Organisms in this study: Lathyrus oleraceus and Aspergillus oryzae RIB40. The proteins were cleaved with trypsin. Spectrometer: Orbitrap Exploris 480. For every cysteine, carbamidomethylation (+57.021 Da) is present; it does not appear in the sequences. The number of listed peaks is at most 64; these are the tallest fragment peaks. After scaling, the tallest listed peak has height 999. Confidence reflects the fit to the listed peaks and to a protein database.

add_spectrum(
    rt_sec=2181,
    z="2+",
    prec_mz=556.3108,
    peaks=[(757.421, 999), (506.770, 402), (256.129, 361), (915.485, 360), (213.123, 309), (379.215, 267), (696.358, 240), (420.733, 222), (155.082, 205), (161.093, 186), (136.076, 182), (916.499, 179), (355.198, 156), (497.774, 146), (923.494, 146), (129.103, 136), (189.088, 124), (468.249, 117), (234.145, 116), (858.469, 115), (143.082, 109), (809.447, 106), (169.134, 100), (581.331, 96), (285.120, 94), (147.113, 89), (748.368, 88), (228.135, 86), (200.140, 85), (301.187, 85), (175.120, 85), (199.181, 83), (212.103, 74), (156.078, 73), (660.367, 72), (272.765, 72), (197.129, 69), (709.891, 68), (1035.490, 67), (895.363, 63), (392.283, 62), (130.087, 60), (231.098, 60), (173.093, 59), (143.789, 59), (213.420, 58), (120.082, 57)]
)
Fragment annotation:
m/z 175.120: y(1)
m/z 660.367: y(6)
m/z 757.421: y(7)
m/z 379.215: y(7)²⁺
m/z 858.469: y(8)
m/z 915.485: y(9)
m/z 506.770: y(10)²⁺
m/z 197.129: b(2)
m/z 355.198: b(4)
m/z 420.733: y(8)-H2O²⁺
m/z 497.774: y(10)-H2O²⁺
m/z 169.134: a(2)
m/z 155.082: internal PG
m/z 256.129: internal PGT
Ranking:
#1 VPGTPGSELVR (0.99)
Calculated monoisotopic mass: 1110.6033 Da
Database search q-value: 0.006
Species: Aspergillus oryzae
Precursor neutral mass: 1110.607 Da